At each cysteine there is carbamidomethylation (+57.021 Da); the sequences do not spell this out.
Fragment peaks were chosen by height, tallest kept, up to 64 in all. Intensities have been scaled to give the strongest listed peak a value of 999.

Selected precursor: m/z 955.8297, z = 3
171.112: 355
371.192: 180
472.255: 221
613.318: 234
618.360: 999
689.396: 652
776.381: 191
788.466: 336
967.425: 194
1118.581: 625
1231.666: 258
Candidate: VAEALEYGM[+15.9949]VGINTGLISNEVAPFGGIK
Assignment confidence: high
PTMs: oxidation on M9
Explained intensity: 95%
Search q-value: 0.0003
Residues whose order the peaks leave open: V1-A2, E3-A4, L5-E6, G8-L16, S18-E20, P23-K28
Peaks accounted for:
ion	m/z
y6	618.360
y7	689.396
y8	788.466
y11	1118.581
y12	1231.666
b2	171.112
b4	371.192
b6	613.318
b7	776.381
internal PFGGI	472.255

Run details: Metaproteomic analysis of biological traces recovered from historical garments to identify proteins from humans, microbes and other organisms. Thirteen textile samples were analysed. Sample conditions: material: biological traces on historical clothing; extract: SDS-PAGE single band, trypsin digest. Protease: trypsin. MS instrument: Orbitrap Astral.